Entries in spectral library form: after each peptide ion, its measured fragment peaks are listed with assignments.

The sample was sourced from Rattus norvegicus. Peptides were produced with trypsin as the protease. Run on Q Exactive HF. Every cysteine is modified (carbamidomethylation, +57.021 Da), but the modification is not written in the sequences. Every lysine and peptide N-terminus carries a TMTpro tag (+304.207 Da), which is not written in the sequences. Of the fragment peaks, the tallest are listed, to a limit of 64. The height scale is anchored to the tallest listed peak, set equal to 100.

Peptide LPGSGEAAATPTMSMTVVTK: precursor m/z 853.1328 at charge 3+
171.113 6 int. TP-CO
173.092 4 int. AT
181.097 9 int. TP-H2O
187.071 4 int. GE
199.108 11 int. TP
230.170 5
282.144 4
302.117 6
305.214 8 intact tag
312.137 7 int. PTM-H2O
330.149 4 int. PTM
388.288 4
390.304 6 a1
399.172 16
404.283 5
417.180 10 int. PTMS
418.298 74 b1
428.177 11 int. PGSGE
451.320 57 y1
499.215 12 int. PGSGEA
530.213 4
550.388 4
552.368 82 y2
570.252 11
572.373 6 b3
613.248 6
631.258 17
637.420 8
641.289 9
649.269 5 int. PTMSMT
651.436 83 y3
659.405 14 b4
698.415 6 b5-H2O
716.426 15 b5
724.326 5
730.327 5
732.305 4
742.337 9
750.505 31 y4
817.474 5 a6
827.458 6 b6-H2O
845.469 57 b6
898.495 6 b7-H2O
916.506 66 b7
969.532 4 b8-H2O
982.593 10 y6
987.544 65 b8
1058.580 63 b9
1069.625 15 y7
1115.603 8
1131.634 6 a10
1141.617 16 b10-H2O
1159.628 100 b10
1210.675 4
1238.671 4 b11-H2O
1321.708 6
1339.718 11 b12-H2O
1357.729 6 b12
1380.755 6 y10-H2O
1398.766 18 y10
1470.758 4 b13-H2O
1539.781 9
1557.789 6 b14-H2O
1771.866 5
Confidence: confident

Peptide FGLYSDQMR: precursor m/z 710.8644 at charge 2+
110.071 7
112.087 1 Imm-R-NH3
120.081 3 Imm-F
136.076 8 Imm-Y
158.092 5 y1-NH3
175.119 16 y1
230.170 6
232.177 2
233.180 4
289.133 3 y2-NH3
305.215 8 intact tag
306.160 2 y2
323.225 5
376.288 2
388.288 2
399.181 2
404.283 4
416.208 3 y3-H2O
417.191 3 y3-NH3
424.288 3 a1
434.218 37 y3
451.320 5
452.283 6 b1
508.342 3
509.305 5 b2
532.218 2 y4-NH3
533.325 6
549.247 2 y4
594.394 3 a3
618.416 2
622.389 13 b3
636.277 3 y5
646.410 10
676.432 20
717.484 2
745.478 12
757.457 2 a4
775.500 2
782.313 2 y6-NH3
785.452 7 b4
799.340 4 y6
815.474 2
872.484 3 b5
912.423 2 y7
952.418 2 y8-NH3
969.445 10 y8
987.511 11 b6
1004.535 2
1017.627 2
1115.570 4 b7
1116.511 5
1170.523 2
1173.534 2
1188.548 5
1191.556 4
1199.550 2
1241.573 2
1242.559 13
1246.571 19
1259.583 100
1259.754 4
1263.595 98
1291.588 13
1420.720 54 prec
Confidence: confident